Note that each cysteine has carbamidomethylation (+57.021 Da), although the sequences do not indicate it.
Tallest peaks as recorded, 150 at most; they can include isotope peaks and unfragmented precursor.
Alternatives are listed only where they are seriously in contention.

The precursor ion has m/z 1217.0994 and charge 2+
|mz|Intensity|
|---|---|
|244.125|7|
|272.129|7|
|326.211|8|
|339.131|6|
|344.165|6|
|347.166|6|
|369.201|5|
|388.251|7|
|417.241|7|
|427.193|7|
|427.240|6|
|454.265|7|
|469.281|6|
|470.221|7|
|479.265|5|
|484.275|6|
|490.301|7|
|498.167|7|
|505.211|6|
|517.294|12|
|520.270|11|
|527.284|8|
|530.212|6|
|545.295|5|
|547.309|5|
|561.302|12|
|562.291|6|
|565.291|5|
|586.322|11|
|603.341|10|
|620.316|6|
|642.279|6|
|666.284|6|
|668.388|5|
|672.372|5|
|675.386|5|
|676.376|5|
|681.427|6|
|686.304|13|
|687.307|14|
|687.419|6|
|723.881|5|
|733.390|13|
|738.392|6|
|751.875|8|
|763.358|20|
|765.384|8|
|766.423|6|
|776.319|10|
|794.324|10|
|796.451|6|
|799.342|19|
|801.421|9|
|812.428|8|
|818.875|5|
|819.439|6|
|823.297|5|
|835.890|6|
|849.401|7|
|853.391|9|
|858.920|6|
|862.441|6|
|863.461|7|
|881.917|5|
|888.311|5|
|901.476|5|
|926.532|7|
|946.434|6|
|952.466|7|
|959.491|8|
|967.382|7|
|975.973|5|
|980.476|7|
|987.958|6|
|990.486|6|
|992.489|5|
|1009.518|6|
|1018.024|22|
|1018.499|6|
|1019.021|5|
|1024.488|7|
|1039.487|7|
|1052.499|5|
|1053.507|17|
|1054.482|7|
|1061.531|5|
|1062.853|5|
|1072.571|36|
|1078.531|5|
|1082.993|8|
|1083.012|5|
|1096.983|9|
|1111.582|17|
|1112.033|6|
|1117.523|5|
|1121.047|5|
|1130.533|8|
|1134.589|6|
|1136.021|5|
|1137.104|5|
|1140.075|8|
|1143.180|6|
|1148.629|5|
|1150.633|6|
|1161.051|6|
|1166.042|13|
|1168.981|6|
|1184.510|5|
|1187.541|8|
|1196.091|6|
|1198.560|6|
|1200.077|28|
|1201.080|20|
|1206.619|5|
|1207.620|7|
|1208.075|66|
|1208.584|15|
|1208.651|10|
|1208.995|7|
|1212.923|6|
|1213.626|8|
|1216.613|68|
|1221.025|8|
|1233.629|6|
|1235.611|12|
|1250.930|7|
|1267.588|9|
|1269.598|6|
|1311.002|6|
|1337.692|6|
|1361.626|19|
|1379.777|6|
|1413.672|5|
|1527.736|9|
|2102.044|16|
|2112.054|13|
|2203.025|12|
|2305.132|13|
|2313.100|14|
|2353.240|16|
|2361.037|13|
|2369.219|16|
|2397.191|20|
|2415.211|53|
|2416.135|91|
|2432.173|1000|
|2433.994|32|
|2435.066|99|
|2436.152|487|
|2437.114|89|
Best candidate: VILN(deam)YAGSSYEYPIVDSTIGDR
Reliability: 0.45
Measured neutral mass: 2432.184 Da
What each peak is:
| m/z | ion |
|---|---|
| 347.166 | y3 |
| 561.302 | y5 |
| 586.322 | b5-H2O |
| 763.358 | y7 |
| 801.421 | b8-H2O |
| 819.439 | b8 |
| 862.441 | y8 |
| 987.958 | y18-H2O++ |
| 1052.499 | b10-NH3 |
| 1054.482 | y19++ |
| 1072.571 | y10 |
| 1198.560 | b11 |
| 1208.075 | parent-H2O++ |
| 1208.584 | parent-H2O++ isotope |
| 1235.611 | y11 |
| 1361.626 | b12 |
| 1527.736 | y13 |
| 2203.025 | y20-H2O |

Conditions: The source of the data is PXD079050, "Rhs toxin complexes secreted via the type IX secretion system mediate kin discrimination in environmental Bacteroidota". The analysed material came from Chryseobacterium nematophagum. Conditions of this sample: material: culture supernatant (secreted proteins); time: overnight culture; extract: TCA precipitation. Proteolysis was carried out with trypsin. Source instrument: timsTOF HT.